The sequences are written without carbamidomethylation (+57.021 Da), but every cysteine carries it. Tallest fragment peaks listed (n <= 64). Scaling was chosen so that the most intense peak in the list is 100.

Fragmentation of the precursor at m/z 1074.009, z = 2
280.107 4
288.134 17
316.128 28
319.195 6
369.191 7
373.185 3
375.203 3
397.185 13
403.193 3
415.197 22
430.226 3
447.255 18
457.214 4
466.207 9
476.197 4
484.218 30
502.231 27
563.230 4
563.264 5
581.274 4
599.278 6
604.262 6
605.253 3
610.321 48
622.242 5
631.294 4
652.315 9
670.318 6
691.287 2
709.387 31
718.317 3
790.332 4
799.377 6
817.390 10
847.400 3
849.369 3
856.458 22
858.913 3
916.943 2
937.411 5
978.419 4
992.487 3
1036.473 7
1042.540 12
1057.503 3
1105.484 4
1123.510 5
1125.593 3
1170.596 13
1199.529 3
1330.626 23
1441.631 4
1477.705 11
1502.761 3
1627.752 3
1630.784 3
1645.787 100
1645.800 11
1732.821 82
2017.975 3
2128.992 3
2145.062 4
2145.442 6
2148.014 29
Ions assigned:
- y3 +ATK, 319.195
- y4 +Q, 447.255
- y5 +Y, 610.321
- y6 +V, 709.387
- y7 +F, 856.458
- y8 +W, 1042.540
- y9 +Q, 1170.596
- y10 +C, 1330.626
- y11 +F, 1477.705
- y13 +PA, 1645.787
- y14 +S, 1732.821
- y16 +WV, 2017.975
- b2 +EW, 316.128
- b3 +V, 415.197
- b4 +S, 502.231
- b5 +P, 599.278
- b6 +A, 670.318
- b7 +F, 817.390
- b9 +CQ, 1105.484
- y4-NH3, 430.226
- y13-H2O, 1627.752
- b3-H2O, 397.185
- b4-H2O, 484.218
- b5-H2O, 581.274
- b6-H2O, 652.315
- b7-H2O, 799.377
- a2, 288.134
- int WVS, 373.185
- int PAFC, 476.197
- int FCQW, 622.242
- int PAFCQW, 790.332
Assignment: EWVSPAFCQWFVYQATK, probability 99%
Modifications: only the fixed ones; Bond coverage: 14 of 16; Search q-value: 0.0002; Protein: Mast cell carboxypeptidase A (CPA3, P15088); Measured neutral mass: 2146.003 Da

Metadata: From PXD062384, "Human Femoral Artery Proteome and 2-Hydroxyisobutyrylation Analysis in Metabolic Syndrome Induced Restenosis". The biological source of the sample is Homo sapiens. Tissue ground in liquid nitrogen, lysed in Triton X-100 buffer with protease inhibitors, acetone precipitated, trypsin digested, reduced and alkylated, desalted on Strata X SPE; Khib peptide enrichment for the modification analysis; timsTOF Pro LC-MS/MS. The digesting enzyme was trypsin. Spectrometer: timsTOF Pro. Fragment peaks have been charge-reduced to 1+ wherever their charge could be determined.